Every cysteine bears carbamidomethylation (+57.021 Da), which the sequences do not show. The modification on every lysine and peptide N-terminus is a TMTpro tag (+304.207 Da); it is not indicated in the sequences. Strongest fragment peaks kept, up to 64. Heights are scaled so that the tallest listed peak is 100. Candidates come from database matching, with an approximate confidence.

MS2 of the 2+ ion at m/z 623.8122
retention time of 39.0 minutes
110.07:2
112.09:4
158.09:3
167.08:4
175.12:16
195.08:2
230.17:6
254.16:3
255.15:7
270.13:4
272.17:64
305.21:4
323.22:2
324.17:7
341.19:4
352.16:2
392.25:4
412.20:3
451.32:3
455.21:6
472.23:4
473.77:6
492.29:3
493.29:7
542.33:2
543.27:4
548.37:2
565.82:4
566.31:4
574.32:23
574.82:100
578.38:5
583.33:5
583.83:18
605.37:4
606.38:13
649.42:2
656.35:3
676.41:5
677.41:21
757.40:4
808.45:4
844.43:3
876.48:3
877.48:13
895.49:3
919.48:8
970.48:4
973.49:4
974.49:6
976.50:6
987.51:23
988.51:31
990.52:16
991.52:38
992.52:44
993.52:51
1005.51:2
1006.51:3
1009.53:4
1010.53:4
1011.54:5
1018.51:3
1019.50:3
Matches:
1) STLAMS[Phospho]PR - 99%
PTMs: phosphorylation on S6; Elemental formula: C43[13C]7H89N12[15N]2O18PS; Calculated mass: 1245.6113 Da; Error: -1.2 ppm; Share of listed intensity explained: 43%; Protein match: Protein phosphatase 1 regulatory subunit 1A (PPP1R1A, Q13522); Measured neutral mass: 1245.610 Da; Order not shown by the fragments: none
Peak identities:
110.07:2 [unknown]
112.09:4 [imm. R-NH3]
158.09:3 [y1-NH3]
167.08:4 [unknown]
175.12:16 [y1]
195.08:2 [unknown]
230.17:6 [unknown]
254.16:3 [y2-H2O]
255.15:7 [y2-NH3]
270.13:4 [unknown]
272.17:64 [y2]
305.21:4 [tag ion]
323.22:2 [unknown]
324.17:7 [unknown]
341.19:4 [y3-H3PO4]
352.16:2 [unknown]
392.25:4 [b1]
412.20:3 [unknown]
451.32:3 [unknown]
455.21:6 [unknown]
472.23:4 [y4-H3PO4]
473.77:6 [unknown]
492.29:3 [unknown]
493.29:7 [b2]
542.33:2 [unknown]
543.27:4 [y5-H3PO4]
548.37:2 [unknown]
565.82:4 [unknown]
566.31:4 [unknown]
574.32:23 [unknown]
574.82:100 [precursor-H3PO4++]
578.38:5 [a3]
583.33:5 [unknown]
583.83:18 [unknown]
605.37:4 [unknown]
606.38:13 [b3]
649.42:2 [a4]
656.35:3 [y6-H3PO4]
676.41:5 [unknown]
677.41:21 [b4]
757.40:4 [y7-H3PO4]
808.45:4 [b5]
844.43:3 [unknown]
876.48:3 [unknown]
877.48:13 [b6-H3PO4]
895.49:3 [unknown]
919.48:8 [unknown]
970.48:4 [unknown]
973.49:4 [unknown]
974.49:6 [unknown]
976.50:6 [unknown]
987.51:23 [unknown]
988.51:31 [unknown]
990.52:16 [unknown]
991.52:38 [unknown]
992.52:44 [unknown]
993.52:51 [unknown]
1005.51:2 [unknown]
1006.51:3 [unknown]
1009.53:4 [unknown]
1010.53:4 [unknown]
1011.54:5 [unknown]
1018.51:3 [unknown]
1019.50:3 [unknown]

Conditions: Source species: Homo sapiens. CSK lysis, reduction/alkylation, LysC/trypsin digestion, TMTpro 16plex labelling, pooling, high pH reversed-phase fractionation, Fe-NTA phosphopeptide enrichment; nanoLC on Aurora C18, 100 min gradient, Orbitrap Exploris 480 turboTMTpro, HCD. The sample: strain: HEC-50B; material: cells; time: 12 days culture; extract: phosphopeptides (Fe-NTA enrichment); mixed conditions: wild type and MAPK14 knockout, 2D monolayer and 3D spheroid; fraction: 2. Proteins were digested with trypsin. The instrument was Orbitrap Exploris 480, and the fragmentation method was HCD.